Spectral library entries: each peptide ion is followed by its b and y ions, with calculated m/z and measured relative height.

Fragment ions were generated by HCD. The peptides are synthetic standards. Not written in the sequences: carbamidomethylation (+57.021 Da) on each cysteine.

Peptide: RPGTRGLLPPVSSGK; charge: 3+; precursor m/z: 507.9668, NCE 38
147.113	28	y1
204.134	32	y2
254.161	1	b2
284.669	3	b5(2+)
287.663	1	y6(2+)
291.166	20	y3
313.180	3	b6(2+)
336.190	5	y7(2+)
369.722	8	b7(2+)
378.198	18	y4
426.264	100	b8(2+)
474.791	17	b9(2+)
477.267	1	y5
523.317	25	b10(2+)
572.851	24	b11(2+)
574.320	9	y6
616.367	19	b12(2+)
625.353	1	b6
634.870	1	y13(2+)
659.883	9	b13(2+)
671.372	17	y7
683.396	6	y14(2+)
688.394	11	b14(2+)
851.521	2	b8
1045.626	1	b10

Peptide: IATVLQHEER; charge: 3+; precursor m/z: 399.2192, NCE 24
175.119	5	y1
185.128	26	b2
285.635	5	y4(2+)
286.176	2	b3
304.162	12	y2
349.664	4	y5(2+)
385.245	4	b4
406.206	44	y6(2+)
433.204	10	y3
455.741	27	y7(2+)
498.329	1	b5
506.265	94	y8(2+)
541.783	100	y9(2+)
570.263	36	y4
698.322	28	y5
811.406	36	y6
910.474	5	y7
1011.522	1	y8

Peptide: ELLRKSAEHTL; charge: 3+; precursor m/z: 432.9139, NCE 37
132.102	100	y1
233.150	99	y2
243.134	19	b2
370.208	22	y3
471.262	18	y8(2+)
499.251	11	y4
527.804	43	y9(2+)
532.796	56	b9(2+)
570.288	13	y5
640.414	16	b5
798.483	37	b7
927.526	14	b8

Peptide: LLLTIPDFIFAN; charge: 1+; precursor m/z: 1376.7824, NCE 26
227.175	11	b2
340.259	7	b3
441.307	32	b4
554.391	14	b5
611.319	4	y5
823.398	100	y7
936.483	12	y8

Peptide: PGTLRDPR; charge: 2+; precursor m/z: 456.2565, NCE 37
155.081	1	b2
175.119	32	y1
256.129	3	b3
272.172	100	y2
369.213	2	b4
525.314	10	b5
640.341	49	b6

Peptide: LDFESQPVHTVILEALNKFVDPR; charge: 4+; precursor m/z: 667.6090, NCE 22
229.118	28	b2
272.172	100	y2
376.187	6	b3
387.199	1	y3
486.267	1	y4
505.229	6	b4
530.301	1	y9(2+)
584.665	1	y15(3+)
592.261	1	b5
594.822	1	y10(2+)
627.312	6	b11(2+)
633.336	1	y5
650.039	9	y17(3+)
651.364	1	y11(2+)
679.033	5	b18(3+)
683.854	5	b12(2+)
692.725	3	y18(3+)
707.906	4	y12(2+)
720.320	3	b6
721.736	20	y19(3+)
728.056	4	b19(3+)
740.396	3	b13(2+)
761.079	4	b20(3+)
764.750	13	y20(3+)
799.421	9	b21(3+)
804.917	4	b14(2+)
807.964	1	y14(2+)
813.773	49	y21(3+)
840.436	4	b15(2+)
852.115	16	y22(3+)
876.494	1	y15(2+)
896.978	1	b16(2+)
953.999	1	b17(2+)
974.554	3	y17(2+)
1018.047	4	b18(2+)
1091.581	5	b19(2+)
1253.616	1	b11
1366.700	1	b12